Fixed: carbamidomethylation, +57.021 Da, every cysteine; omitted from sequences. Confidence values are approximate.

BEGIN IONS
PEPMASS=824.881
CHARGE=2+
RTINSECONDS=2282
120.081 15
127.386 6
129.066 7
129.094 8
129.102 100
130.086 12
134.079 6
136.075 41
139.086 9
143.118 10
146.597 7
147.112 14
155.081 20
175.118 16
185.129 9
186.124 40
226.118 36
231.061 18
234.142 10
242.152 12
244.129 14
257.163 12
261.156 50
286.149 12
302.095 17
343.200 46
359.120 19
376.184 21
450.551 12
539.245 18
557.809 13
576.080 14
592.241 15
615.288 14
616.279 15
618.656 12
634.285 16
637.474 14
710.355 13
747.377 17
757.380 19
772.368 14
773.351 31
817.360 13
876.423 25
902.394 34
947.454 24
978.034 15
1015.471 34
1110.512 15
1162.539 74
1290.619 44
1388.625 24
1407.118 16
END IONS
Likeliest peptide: DDAGKFLEAYYDNK (confidence 99%)
Molecular formula: C74H105N17O26
Intensity explained: 66%
Organism: Anaerostipes caccae
Order not fixed by the main ion series: none
Annotation: 129.102 (y1-18), 1162.539 (y9), 261.156 (y2), 1290.619 (y10), 136.075 (Imm-Y), 186.124 (GK internal), 1015.471 (y8), 902.394 (y7), 773.351 (y6), 876.423 (b8), 947.454 (b9), 1388.625 (b12), 376.184 (y3), 359.120 (b4), 539.245 (y4), 231.061 (b2), 747.377 (b7), 302.095 (b3), 634.285 (b6), 616.279 (b6-18), 1110.512 (b10), 120.081 (Imm-F), 147.112 (y1), 244.129 (y2-17), 130.086 (y1-17), 257.163 (AGK internal), 129.066 (AG internal)

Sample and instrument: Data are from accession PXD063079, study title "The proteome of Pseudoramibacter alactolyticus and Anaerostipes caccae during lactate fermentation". The study's record names Anaerostipes caccae and Pseudoramibacter alactolyticus. The sample: material: cells; time: mid-exponential phase. The proteins had been digested by trypsin. These are HCD spectra acquired on Q Exactive.